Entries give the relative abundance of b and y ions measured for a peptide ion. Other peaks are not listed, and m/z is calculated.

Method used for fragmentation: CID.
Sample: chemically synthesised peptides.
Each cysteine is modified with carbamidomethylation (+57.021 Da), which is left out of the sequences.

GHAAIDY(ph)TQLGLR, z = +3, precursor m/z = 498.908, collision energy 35
1) 175.12	60 (y1)
2) 195.09	10 (b2)
3) 229.66	20 (y4 2+)
4) 288.20	50 (y2)
5) 293.69	30 (y5 2+)
6) 337.16	10 (b4)
7) 344.21	80 (y6 2+)
8) 345.22	800 (y3)
9) 404.65	70 (b7 2+)
10) 450.25	80 (b5)
11) 455.18	240 (b8 2+)
12) 458.31	500 (y4)
13) 465.73	60 (y7 2+)
14) 519.21	320 (b9 2+)
15) 523.24	40 (y8 2+)
16) 565.27	40 (b6)
17) 575.75	1000 (b10 2+)
18) 579.78	10 (y9 2+)
19) 586.37	130 (y5)
20) 604.26	90 (b11 2+)
21) 650.82	10 (y11 2+)
22) 660.80	230 (b12 2+)
23) 687.41	20 (y6)
24) 808.30	50 (b7)
25) 909.35	20 (b8)
26) 1037.41	50 (b9)

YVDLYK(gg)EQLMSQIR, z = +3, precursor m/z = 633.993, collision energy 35
1) 263.14	180 (b2)
2) 288.20	70 (y2)
3) 317.67	30 (y5 2+)
4) 374.21	40 (y6 2+)
5) 378.17	140 (b3)
6) 416.26	100 (y3)
7) 438.24	30 (y7 2+)
8) 491.25	120 (b4)
9) 503.29	500 (y4)
10) 513.25	20 (b7 2+)
11) 577.28	210 (b8 2+)
12) 623.83	220 (y9 2+)
13) 654.31	200 (b5)
14) 699.34	130 (b10 2+)
15) 705.36	260 (y10 2+)
16) 742.86	30 (b11 2+)
17) 747.42	230 (y6)
18) 761.91	160 (y11 2+)
19) 806.89	80 (b12 2+)
20) 819.42	1000 (y12 2+)
21) 863.43	70 (b13 2+)
22) 868.95	60 (y13 2+)
23) 875.48	40 (y7)
24) 896.45	80 (b6)
25) 1004.52	50 (y8)
26) 1025.49	40 (b7)
27) 1153.55	30 (b8)
28) 1266.64	10 (b9)

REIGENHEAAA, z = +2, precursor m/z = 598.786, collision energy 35
1) 418.70	110 (b7 2+)
2) 483.23	610 (b8 2+)
3) 498.23	20 (y5)
4) 518.74	1000 (b9 2+)
5) 554.26	910 (b10 2+)
6) 585.30	50 (b5)
7) 612.27	20 (y6)
8) 699.34	50 (b6)
9) 836.40	70 (b7)
10) 965.44	20 (b8)

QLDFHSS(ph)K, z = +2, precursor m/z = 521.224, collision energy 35
1) 147.11	20 (y1)
2) 242.15	450 (b2)
3) 269.60	70 (y4 2+)
4) 314.11	180 (y2)
5) 321.16	180 (b5 2+)
6) 343.14	150 (y5 2+)
7) 357.18	340 (b3)
8) 364.67	210 (b6 2+)
9) 400.65	300 (y6 2+)
10) 401.14	530 (y3)
11) 448.17	510 (b7 2+)
12) 457.19	1000 (y7 2+)
13) 538.20	210 (y4)
14) 641.30	330 (b5)
15) 685.27	430 (y5)
16) 728.34	60 (b6)
17) 800.30	810 (y6)
18) 895.33	210 (b7)
19) 913.38	170 (y7)

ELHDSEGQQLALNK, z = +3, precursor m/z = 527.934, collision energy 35
1) 243.13	20 (b2)
2) 261.16	170 (y2)
3) 279.68	30 (y5 2+)
4) 343.71	200 (y6 2+)
5) 356.15	20 (b6 2+)
6) 374.24	390 (y3)
7) 380.19	10 (b3)
8) 384.66	80 (b7 2+)
9) 407.74	80 (y7 2+)
10) 436.25	120 (y8 2+)
11) 445.28	1000 (y4)
12) 448.69	530 (b8 2+)
13) 495.22	160 (b4)
14) 500.77	20 (y9 2+)
15) 512.72	610 (b9 2+)
16) 544.29	20 (y10 2+)
17) 558.36	840 (y5)
18) 569.26	480 (b10 2+)
19) 582.25	30 (b5)
20) 604.78	290 (b11 2+)
21) 661.32	300 (b12 2+)
22) 670.33	60 (y12 2+)
23) 686.42	670 (y6)
24) 711.29	130 (b6)
25) 718.34	290 (b13 2+)
26) 768.32	70 (b7)
27) 814.48	10 (y7)
28) 871.50	10 (y8)
29) 896.37	140 (b8)
30) 1024.43	60 (b9)

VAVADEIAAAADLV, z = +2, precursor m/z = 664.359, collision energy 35
1) 231.17	79 (y2)
2) 346.20	95 (y3)
3) 417.23	191 (y4)
4) 456.25	95 (b5)
5) 488.27	556 (y5)
6) 559.31	222 (y6)
7) 585.29	143 (b6)
8) 630.35	270 (y7)
9) 698.37	270 (b7)
10) 743.43	95 (y8)
11) 769.41	333 (b8)
12) 840.45	1000 (b9)
13) 872.47	48 (y9)
14) 911.48	524 (b10)
15) 982.52	413 (b11)
16) 987.50	16 (y10)
17) 1058.54	48 (y11)
18) 1097.55	508 (b12)
19) 1210.63	79 (b13)

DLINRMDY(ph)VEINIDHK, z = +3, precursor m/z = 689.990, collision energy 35
1) 229.12	110 (b2)
2) 256.64	30 (y4 2+)
3) 284.17	130 (y2)
4) 313.67	50 (y5 2+)
5) 342.20	60 (b3)
6) 370.21	80 (y6 2+)
7) 372.20	90 (b6 2+)
8) 399.20	160 (y3)
9) 429.71	60 (b7 2+)
10) 434.73	40 (y7 2+)
11) 456.25	80 (b4)
12) 484.26	100 (y8 2+)
13) 512.28	130 (y4)
14) 551.23	260 (b8 2+)
15) 600.76	240 (b9 2+)
16) 605.78	170 (y9 2+)
17) 612.35	160 (b5)
18) 626.33	520 (y5)
19) 663.29	1000 (y10 2+)
20) 665.28	390 (b10 2+)
21) 721.82	160 (b11 2+)
22) 728.81	110 (y11 2+)
23) 739.41	330 (y6)
24) 743.39	90 (b6)
25) 778.84	190 (b12 2+)
26) 806.86	120 (y12 2+)
27) 835.39	110 (b13 2+)
28) 858.41	150 (b7)
29) 863.88	220 (y13 2+)
30) 868.45	380 (y7)
31) 892.90	80 (b14 2+)
32) 920.43	380 (y14 2+)
33) 961.43	340 (b15 2+)
34) 967.52	110 (y8)
35) 976.97	230 (y15 2+)
36) 1101.44	240 (b8)
37) 1200.51	70 (b9)
38) 1210.55	30 (y9)
39) 1329.55	140 (b10)
40) 1442.64	30 (b11)
41) 1556.68	20 (b12)

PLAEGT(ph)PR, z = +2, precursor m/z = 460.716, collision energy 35
1) 175.12	60 (y1)
2) 211.14	130 (b2)
3) 255.61	20 (y4 2+)
4) 272.17	450 (y2)
5) 282.18	60 (b3)
6) 355.65	10 (y6 2+)
7) 411.22	170 (b4)
8) 412.19	1000 (y7 2+)
9) 453.19	20 (y3)
10) 510.21	70 (y4)
11) 639.25	50 (y5)
12) 649.26	20 (b6)
13) 710.29	330 (y6)
14) 746.31	20 (b7)
15) 823.37	30 (y7)

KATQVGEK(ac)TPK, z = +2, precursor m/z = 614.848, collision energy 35
1) 200.14	100 (b2)
2) 244.17	310 (y2)
3) 264.66	20 (b5 2+)
4) 301.19	70 (b3)
5) 322.68	10 (y5 2+)
6) 345.21	120 (y3)
7) 351.20	20 (y6 2+)
8) 357.69	20 (b7 2+)
9) 429.25	30 (b4)
10) 464.76	10 (y8 2+)
11) 493.27	80 (b9 2+)
12) 515.32	290 (y4)
13) 528.31	230 (b5)
14) 541.80	90 (b10 2+)
15) 550.80	30 (y10 2+)
16) 585.34	60 (b6)
17) 644.36	80 (y5)
18) 701.38	1000 (y6)
19) 714.38	200 (b7)
20) 800.45	480 (y7)
21) 884.48	140 (b8)
22) 928.51	140 (y8)
23) 985.53	680 (b9)
24) 1029.56	470 (y9)
25) 1082.58	70 (b10)
26) 1100.59	550 (y10)

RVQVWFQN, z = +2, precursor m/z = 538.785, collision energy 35
1) 242.16	20 (b4 2+)
2) 256.18	20 (b2)
3) 261.12	170 (y2)
4) 335.20	20 (b5 2+)
5) 384.24	170 (b3)
6) 408.19	720 (y3)
7) 408.73	220 (b6 2+)
8) 472.76	230 (b7 2+)
9) 483.30	600 (b4)
10) 594.27	440 (y4)
11) 669.38	1000 (b5)
12) 693.34	130 (y5)
13) 816.45	370 (b6)
14) 821.39	30 (y6)
15) 920.46	10 (y7)
16) 944.51	560 (b7)

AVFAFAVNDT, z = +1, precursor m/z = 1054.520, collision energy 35
1) 318.18	10 (b3)
2) 389.22	60 (b4)
3) 448.20	10 (y4)
4) 519.24	40 (y5)
5) 536.29	180 (b5)
6) 607.32	700 (b6)
7) 666.31	140 (y6)
8) 706.39	1000 (b7)
9) 737.35	80 (y7)
10) 820.44	290 (b8)
11) 884.41	140 (y8)
12) 935.46	1000 (b9)
13) 983.48	30 (y9)

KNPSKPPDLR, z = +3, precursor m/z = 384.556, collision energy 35
1) 175.12	20 (y1)
2) 243.15	60 (b2)
3) 250.65	20 (y4 2+)
4) 278.17	20 (b5 2+)
5) 288.20	330 (y2)
6) 299.17	1000 (y5 2+)
7) 326.69	120 (b6 2+)
8) 340.20	20 (b3)
9) 363.22	80 (y6 2+)
10) 375.22	80 (b7 2+)
11) 406.73	40 (y7 2+)
12) 427.23	80 (b4)
13) 432.73	160 (b8 2+)
14) 455.26	850 (y8 2+)
15) 500.28	250 (y4)
16) 512.28	680 (y9 2+)
17) 555.32	230 (b5)
18) 597.34	440 (y5)
19) 725.43	30 (y6)

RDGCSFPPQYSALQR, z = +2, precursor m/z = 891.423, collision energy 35
1) 272.14	118 (b2)
2) 303.18	59 (y2)
3) 410.67	59 (b7 2+)
4) 416.26	118 (y3)
5) 433.23	59 (y7 2+)
6) 487.30	118 (y4)
7) 489.19	59 (b4)
8) 530.28	59 (y9 2+)
9) 574.33	88 (y5)
10) 576.22	235 (b5)
11) 603.82	177 (y10 2+)
12) 604.76	177 (b10 2+)
13) 648.28	118 (b11 2+)
14) 683.80	59 (b12 2+)
15) 723.29	941 (b6)
16) 727.35	118 (y12 2+)
17) 737.39	118 (y6)
18) 755.86	29 (y13 2+)
19) 804.37	88 (b14 2+)
20) 813.37	118 (y14 2+)
21) 820.34	206 (b7)
22) 865.45	206 (y7)
23) 962.51	118 (y8)
24) 1045.45	147 (b9)
25) 1059.56	1000 (y9)
26) 1206.63	294 (y10)
27) 1208.52	177 (b10)
28) 1293.66	118 (y11)
29) 1295.55	88 (b11)
30) 1366.58	206 (b12)
31) 1479.67	147 (b13)
32) 1510.71	706 (y13)
33) 1607.73	353 (b14)
34) 1625.74	177 (y14)